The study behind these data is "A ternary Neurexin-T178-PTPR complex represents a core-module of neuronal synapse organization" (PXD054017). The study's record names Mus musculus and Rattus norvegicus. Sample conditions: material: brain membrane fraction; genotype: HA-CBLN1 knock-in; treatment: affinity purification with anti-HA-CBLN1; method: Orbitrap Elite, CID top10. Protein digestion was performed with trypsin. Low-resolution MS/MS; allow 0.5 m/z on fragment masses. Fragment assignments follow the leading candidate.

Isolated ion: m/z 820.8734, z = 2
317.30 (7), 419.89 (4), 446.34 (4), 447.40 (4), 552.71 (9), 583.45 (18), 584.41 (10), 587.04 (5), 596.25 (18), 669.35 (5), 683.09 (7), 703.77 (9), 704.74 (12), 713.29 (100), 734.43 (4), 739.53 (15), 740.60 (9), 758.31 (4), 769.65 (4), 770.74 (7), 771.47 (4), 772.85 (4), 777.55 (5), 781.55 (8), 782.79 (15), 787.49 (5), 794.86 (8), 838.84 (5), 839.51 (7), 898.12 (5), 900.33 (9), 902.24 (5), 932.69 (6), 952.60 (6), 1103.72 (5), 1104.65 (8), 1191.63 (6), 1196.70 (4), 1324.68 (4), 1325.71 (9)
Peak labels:
* 317.30 = y3
* 446.34 = y4
* 583.45 = y5
* 739.53 = y6
* 419.89 = y7^2
* 952.60 = y8
* 1103.72 = y9
* 552.71 = y9^2
* 596.25 = y10^2
* 669.35 = y11^2
* 713.29 = y12^2
* 1324.68 = b11
* 740.60 = y6 13C
Putative IDs:
#1 TDSFSC(triox)NVRHEGLK (probable)
Monoisotopic mass: 1639.7260 Da
Precursor error: +3.8 ppm
Matched intensity: 54%
Cleavages seen: 10 of 13
Precursor neutral mass: 1639.732 Da